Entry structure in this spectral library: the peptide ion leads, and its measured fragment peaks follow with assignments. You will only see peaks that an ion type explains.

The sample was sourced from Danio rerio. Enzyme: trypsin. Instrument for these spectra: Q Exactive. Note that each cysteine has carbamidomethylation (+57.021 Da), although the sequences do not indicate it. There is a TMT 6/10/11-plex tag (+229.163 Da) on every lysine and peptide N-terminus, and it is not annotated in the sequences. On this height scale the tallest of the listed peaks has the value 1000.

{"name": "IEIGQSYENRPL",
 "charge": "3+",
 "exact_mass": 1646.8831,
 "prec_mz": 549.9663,
 "mz": [136.076, 229.156, 230.171, 472.297, 499.297, 585.380, 628.343, 642.405],
 "I": [676, 106, 729, 1000, 135, 328, 458, 176],
 "ann": ["Imm-Y", "y2", "tag ion", "b2", "y4", "b3", "y5", "b4"]}
Confidence in the match: very strong, 99%

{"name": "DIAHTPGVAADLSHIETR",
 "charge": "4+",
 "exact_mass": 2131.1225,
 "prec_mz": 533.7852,
 "mz": [110.072, 155.082, 158.093, 175.119, 199.108, 230.170, 254.150, 276.167, 345.198, 384.214, 430.287, 458.282, 501.325, 518.294, 529.319, 638.385, 655.352, 666.380, 742.386, 855.468, 1112.568],
 "I": [1000, 140, 37, 131, 30, 187, 105, 138, 278, 46, 40, 267, 56, 147, 561, 42, 37, 40, 126, 134, 122],
 "ann": ["Imm-H", "internal-PG", "y1-NH3", "y1", "internal-TP", "tag ion", "internal-PGV", "y2", "b1", "b5++", "a2", "b2", "a3", "y4", "b3", "a4", "y5", "b4", "y6", "y7", "y10"]}
Confidence in the match: very strong, 99%

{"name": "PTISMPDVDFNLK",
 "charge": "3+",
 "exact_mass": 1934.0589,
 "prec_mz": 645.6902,
 "mz": [120.081, 213.087, 230.171, 376.276, 428.271, 489.361, 541.354, 610.379, 628.385, 759.429],
 "I": [573, 633, 484, 1000, 201, 381, 164, 412, 809, 203],
 "ann": ["Imm-F", "internal-PD", "tag ion", "y1", "b2", "y2", "b3", "b4-H2O", "b4", "b5"]}
Confidence in the match: very strong, 99%